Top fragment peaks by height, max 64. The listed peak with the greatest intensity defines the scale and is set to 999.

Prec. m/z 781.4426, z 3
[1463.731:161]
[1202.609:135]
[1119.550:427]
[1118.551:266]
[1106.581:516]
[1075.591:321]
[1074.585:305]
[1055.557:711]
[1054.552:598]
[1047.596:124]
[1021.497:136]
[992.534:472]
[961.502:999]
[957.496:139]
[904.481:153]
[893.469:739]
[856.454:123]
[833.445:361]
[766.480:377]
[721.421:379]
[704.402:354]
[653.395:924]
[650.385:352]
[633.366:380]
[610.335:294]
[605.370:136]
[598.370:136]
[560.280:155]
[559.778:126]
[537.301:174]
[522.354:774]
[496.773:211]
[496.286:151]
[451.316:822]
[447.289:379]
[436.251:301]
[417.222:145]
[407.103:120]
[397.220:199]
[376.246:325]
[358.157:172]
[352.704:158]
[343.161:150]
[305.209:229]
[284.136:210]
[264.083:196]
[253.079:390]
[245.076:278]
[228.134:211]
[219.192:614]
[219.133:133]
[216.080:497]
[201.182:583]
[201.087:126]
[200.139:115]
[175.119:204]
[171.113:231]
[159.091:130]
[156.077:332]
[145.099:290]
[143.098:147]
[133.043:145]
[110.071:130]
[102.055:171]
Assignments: E immonium at 102.06, internal NLD at 343.16, b1 at 436.25, y1 at 451.32, y2 at 522.35, b2 at 537.30, b3 at 650.39, y3 at 653.40, b4 at 721.42, y4 at 766.48, b6 at 893.47, b7 at 992.53, b8 at 1106.58, b11 at 1463.73
Putative peptide: [iTRAQ8plex]-MTLAGDVNLDELIMAK[iTRAQ8plex] (very likely, 90%)
Mods: an iTRAQ 8-plex tag on the N-terminus and an iTRAQ 8-plex tag on K16
Formula: C88[13C]14H176N24[15N]2O31S2
Mass error: +9.1 ppm
Explained intensity: 32%
Cleavages seen: 12 of 15
From protein: 26S protease regulatory subunit 4 (C7M84_023157, A0A3R7NCQ6)
Species: Penaeus vannamei
Measured neutral mass: 2341.306 Da
Residues whose order the peaks leave open: G5-D6, L9-E11

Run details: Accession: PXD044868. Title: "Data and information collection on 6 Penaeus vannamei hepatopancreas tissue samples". The material is from Penaeus vannamei. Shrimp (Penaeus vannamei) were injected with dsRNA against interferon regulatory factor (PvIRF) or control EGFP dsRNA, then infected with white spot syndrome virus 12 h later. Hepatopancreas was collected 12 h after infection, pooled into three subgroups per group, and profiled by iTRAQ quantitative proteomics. Hepatopancreas protein extraction, iTRAQ labelling of pooled subgroups (3 per group), LC-MS/MS on a Q Exactive HF. Sample details: material: hepatopancreas; treatment: white spot syndrome virus infection; time: 12 h post infection. Digest: trypsin. Instrument: Q Exactive HF.